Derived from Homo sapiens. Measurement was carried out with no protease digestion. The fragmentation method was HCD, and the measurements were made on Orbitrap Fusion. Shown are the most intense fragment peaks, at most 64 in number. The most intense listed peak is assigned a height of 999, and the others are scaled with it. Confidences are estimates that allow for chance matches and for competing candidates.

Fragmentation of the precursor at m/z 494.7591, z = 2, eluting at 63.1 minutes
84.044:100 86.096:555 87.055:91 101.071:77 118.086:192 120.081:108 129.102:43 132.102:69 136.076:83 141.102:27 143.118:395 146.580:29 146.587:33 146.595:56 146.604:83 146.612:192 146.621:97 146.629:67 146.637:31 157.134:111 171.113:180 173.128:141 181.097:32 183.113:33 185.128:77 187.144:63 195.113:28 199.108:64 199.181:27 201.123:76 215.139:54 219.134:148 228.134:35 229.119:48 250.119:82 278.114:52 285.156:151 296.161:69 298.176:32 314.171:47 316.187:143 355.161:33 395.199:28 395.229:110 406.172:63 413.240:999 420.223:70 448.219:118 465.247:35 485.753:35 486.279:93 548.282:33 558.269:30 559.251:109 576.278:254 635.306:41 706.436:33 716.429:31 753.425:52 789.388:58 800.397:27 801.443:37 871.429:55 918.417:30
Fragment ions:
y1 118.09
y2 219.13
y3 316.19
y4 413.24
b2 171.11
b3 285.16
b4 448.22
b5 576.28
b8 871.43
y2-H2O 201.12
y3-H2O 298.18
y4-H2O 395.23
y7-H2O 800.40
b5-H2O 558.27
b5-NH3 559.25
a2 143.12
a4 420.22
a5 548.28
parent-H2O^2+ 485.75
internal-PT-H2O 181.10
internal-PP 195.11
internal-PT 199.11
internal-IN 228.13
internal-NY-CO 250.12
internal-NY 278.11
internal-PPT 296.16
internal-NYQ 406.17
immonium Q-NH3 84.04
immonium L/I 86.10
immonium N 87.06
immonium Q 101.07
immonium Y 136.08
Interpretation: GINYQPPTV
Confidence: 99%
Competing matches: -
Modified residues: none
Formula: C45H69N11O14
Calculated monoisotopic mass: 987.5025 Da
Precursor mass error: +1.1 ppm
Explained intensity: 70%
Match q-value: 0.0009
Order not fixed by the main ion series: G1-I2